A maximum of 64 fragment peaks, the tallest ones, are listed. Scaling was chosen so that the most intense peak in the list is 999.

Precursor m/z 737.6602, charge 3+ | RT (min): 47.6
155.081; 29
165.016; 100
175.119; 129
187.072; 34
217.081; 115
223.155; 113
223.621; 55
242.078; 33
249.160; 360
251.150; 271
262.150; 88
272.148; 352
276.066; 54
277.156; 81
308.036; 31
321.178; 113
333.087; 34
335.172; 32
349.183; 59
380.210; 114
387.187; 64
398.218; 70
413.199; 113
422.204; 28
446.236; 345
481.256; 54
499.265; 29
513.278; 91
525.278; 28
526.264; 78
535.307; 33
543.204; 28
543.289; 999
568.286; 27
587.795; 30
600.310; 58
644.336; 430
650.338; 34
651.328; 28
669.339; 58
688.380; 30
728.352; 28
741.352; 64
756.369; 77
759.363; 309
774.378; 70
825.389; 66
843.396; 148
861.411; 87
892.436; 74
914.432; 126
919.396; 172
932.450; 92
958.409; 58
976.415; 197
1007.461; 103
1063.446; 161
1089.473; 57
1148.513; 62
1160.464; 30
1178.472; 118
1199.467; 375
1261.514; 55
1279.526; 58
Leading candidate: HLFTSTSSATDSGC[+57.0215]DTPPSSR (near certain, 99%)
Elemental formula: C89H139N27O37S | Monoisotopic mass: 2209.9546 Da | Precursor error: +1.9 ppm | Cleavages seen: 17 of 20 | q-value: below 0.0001 | Protein: Solute carrier organic anion transporter family member 4A1 (Slco4a1, Q8K078) | Protein's organism: Mus musculus | Measured neutral mass: 2209.959 Da | Residues the ladder does not order: H1-L2, S5-S7
Peaks accounted for: 175.119 = y1 +R, 262.150 = y2 +S, 349.183 = y3 +S, 446.236 = y4 +P, 223.621 = y4 2+, 543.289 = y5 +P, 272.148 = y5 2+, 644.336 = y6 +T, 759.363 = y7 +D, 919.396 = y8 +C[+57.0215], 976.415 = y9 +G, 1063.446 = y10 +S, 1178.472 = y11 +D, 1279.526 = y12 +T, 251.150 = b2 +HL, 398.218 = b3 +F, 499.265 = b4 +T, 774.378 = b7 +STS, 861.411 = b8 +S, 932.450 = b9 +A, 1148.513 = b11 +TD, 525.278 = y5-H2O, 526.264 = y5-NH3, 741.352 = y7-H2O, 958.409 = y9-H2O, 1160.464 = y11-H2O, 1261.514 = y12-H2O, 380.210 = b3-H2O, 481.256 = b4-H2O, 568.286 = b5-H2O, 669.339 = b6-H2O, 335.172 = b6-H2O 2+, 756.369 = b7-H2O, 843.396 = b8-H2O, 422.204 = b8-H2O 2+, 914.432 = b9-H2O, 223.155 = a2, 217.081 = int(TD), 276.066 = int(C[+57.0215]D), 333.087 = int(GC[+57.0215]D)

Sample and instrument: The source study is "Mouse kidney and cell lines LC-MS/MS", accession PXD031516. Source organism: Mus musculus. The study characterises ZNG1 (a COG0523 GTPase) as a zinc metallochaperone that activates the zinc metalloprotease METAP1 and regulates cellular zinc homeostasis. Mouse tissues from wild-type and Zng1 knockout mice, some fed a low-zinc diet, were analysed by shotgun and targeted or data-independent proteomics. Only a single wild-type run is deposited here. Conditions of this sample: genotype: wild type. Enzyme: trypsin. Fragmentation mode: HCD.